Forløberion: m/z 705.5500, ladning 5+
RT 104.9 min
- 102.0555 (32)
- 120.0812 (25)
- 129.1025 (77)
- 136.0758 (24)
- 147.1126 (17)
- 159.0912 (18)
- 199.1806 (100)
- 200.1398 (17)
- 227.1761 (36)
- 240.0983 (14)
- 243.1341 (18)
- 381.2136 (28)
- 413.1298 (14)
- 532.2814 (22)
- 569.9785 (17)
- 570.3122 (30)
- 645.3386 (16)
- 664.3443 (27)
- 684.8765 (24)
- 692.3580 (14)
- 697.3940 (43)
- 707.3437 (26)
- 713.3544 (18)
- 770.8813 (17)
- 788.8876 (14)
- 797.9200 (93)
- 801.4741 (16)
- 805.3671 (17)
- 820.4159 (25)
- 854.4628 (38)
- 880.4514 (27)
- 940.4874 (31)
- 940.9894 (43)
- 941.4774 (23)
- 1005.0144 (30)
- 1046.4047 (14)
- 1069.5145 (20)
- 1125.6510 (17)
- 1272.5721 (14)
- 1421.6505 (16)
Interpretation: LLEQWEKDDDIEEGDLPEHKRPSAPVDFSK as its M+1 isotope, 90%
Molecular formula: C155H236N40O54
Protein's organism: Homo sapiens
Order not fixed by the main ion series: E3-D10, G14-D15, P17-E18, H19-A24, P25-D27, F28-S29
What each peak is:
- 102.0555: immonium E
- 120.0812: immonium F
- 129.1025: y(1)-H2O
- 147.1126: y(1)
- 159.0912: immonium W
- 199.1806: a(2)
- 227.1761: b(2)
- 243.1341: internal-LE
- 381.2136: y(3)
- 532.2814: y(14)³⁺
- 569.9785: y(15)³⁺
- 570.3122: y(15)³⁺+i
- 684.8765: y(12)²⁺
- 692.3580: y(6)
- 713.3544: y(19)³⁺
- 797.9200: y(14)²⁺
- 854.4628: y(15)²⁺
- 940.4874: y(17)²⁺
- 940.9894: y(17)²⁺+i
- 1005.0144: y(18)²⁺
- 1272.5721: b(10)

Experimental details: Material from Homo sapiens was analysed. Conditions of this sample: material: peripheral blood mononuclear cells; treatment: inflammatory stimulation plus dexamethasone; extract: cytoplasmic proteins. enzyme=trypsin. Fragmentation was done with HCD.